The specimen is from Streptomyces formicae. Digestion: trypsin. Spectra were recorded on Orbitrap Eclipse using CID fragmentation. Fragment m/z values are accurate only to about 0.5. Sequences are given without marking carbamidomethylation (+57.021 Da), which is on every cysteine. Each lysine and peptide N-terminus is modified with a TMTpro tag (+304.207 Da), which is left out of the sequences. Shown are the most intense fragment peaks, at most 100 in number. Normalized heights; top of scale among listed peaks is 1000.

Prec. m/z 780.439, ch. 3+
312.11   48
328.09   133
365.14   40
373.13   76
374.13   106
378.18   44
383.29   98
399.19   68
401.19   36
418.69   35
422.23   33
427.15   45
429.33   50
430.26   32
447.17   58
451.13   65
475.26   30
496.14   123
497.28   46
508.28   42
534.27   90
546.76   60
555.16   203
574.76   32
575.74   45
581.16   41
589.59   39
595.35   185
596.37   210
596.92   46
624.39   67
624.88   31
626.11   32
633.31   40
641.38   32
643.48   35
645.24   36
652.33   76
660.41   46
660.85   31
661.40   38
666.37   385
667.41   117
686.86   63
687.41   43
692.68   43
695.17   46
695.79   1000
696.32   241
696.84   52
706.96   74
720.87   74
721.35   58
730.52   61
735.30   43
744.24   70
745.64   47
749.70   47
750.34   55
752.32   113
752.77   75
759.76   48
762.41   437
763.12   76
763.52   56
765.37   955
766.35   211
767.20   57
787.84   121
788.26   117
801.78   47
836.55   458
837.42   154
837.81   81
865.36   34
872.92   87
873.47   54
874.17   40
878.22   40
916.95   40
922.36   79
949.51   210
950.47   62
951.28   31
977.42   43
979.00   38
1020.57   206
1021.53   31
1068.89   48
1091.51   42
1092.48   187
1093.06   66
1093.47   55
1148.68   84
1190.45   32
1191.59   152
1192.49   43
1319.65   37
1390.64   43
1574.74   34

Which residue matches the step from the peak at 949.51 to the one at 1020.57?
The spacing of 71.06 matches alanine (A), whose residue mass is 71.04.

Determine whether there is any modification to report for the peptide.
Negative.

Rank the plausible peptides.
* EFALPDDVQALAVAVLAHR: 99%

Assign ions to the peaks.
{"695.79": "b10^2", "765.37": "y7 or b4", "836.55": "y8", "666.37": "y6", "949.51": "y9", "596.37": "b8^2", "1020.57": "y10", "1092.48": "b7", "595.35": "y5", "1191.59": "b8", "496.14": "y4", "787.84": "y15^2 or b12^2", "667.41": "y6 isotope", "752.32": "b11^2", "872.92": "b14^2", "1148.68": "y11", "837.81": "b13^2", "652.33": "b3", "950.47": "y9 isotope", "312.11": "y2", "497.28": "y4 isotope", "977.42": "b6", "1192.49": "b8 isotope", "1390.64": "b10", "365.14": "y3-18", "979.00": "b16^2", "1319.65": "b9", "574.76": "y11^2", "1021.53": "y10 isotope", "475.26": "y9^2"}

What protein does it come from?
MoxR-like ATPase (KY5_2074, A0A291Q658), residues 273 to 291.